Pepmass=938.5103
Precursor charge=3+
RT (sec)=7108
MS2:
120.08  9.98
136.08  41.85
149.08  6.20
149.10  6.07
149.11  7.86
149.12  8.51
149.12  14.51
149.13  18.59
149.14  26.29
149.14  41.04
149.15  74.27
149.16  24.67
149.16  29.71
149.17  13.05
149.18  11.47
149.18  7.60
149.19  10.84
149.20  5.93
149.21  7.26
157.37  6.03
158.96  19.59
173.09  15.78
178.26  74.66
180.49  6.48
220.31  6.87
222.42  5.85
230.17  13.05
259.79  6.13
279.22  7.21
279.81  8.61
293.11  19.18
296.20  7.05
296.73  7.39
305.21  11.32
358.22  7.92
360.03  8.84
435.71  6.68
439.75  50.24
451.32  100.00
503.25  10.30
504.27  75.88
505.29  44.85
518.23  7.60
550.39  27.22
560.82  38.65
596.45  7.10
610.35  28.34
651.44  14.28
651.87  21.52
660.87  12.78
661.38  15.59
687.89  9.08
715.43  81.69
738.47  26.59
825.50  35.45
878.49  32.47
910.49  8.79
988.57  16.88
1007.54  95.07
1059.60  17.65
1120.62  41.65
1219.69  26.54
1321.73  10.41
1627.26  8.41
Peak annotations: 451.32 = y1 +K(+304.21), 550.39 = y2 +V, 651.44 = y3 +T, 738.47 = y4 +S, 825.50 = y5 +S, 988.57 = y6 +Y, 1059.60 = y7 +A, 505.29 = b2 +(+304.21)-AE, 715.43 = b4 +PL, 878.49 = b5 +Y, 1007.54 = b6 +E, 1120.62 = b7 +L, 1219.69 = b8 +V, 173.09 = int TA, 293.11 = int YE, 503.25 = int EPLY, 120.08 = immonium F, 136.08 = immonium Y, 305.21 = intact tag
Possible peptides:
1. (+304.21)-AEPLYELVTATDFAYSSTVK(+304.21) (99%)
Matched intensity: 46%
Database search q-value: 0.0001
Species: Mus musculus
Precursor neutral mass: 2812.509 Da
Stretches of unproven order: A1-E2, P3-L4, T9-F13

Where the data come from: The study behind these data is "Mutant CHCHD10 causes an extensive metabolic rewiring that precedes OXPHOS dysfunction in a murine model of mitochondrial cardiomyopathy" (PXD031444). Taxonomy: Mus musculus. The sample: material: heart. Proteolytic enzyme: trypsin. Acquisition: HCD on Orbitrap Fusion Lumos.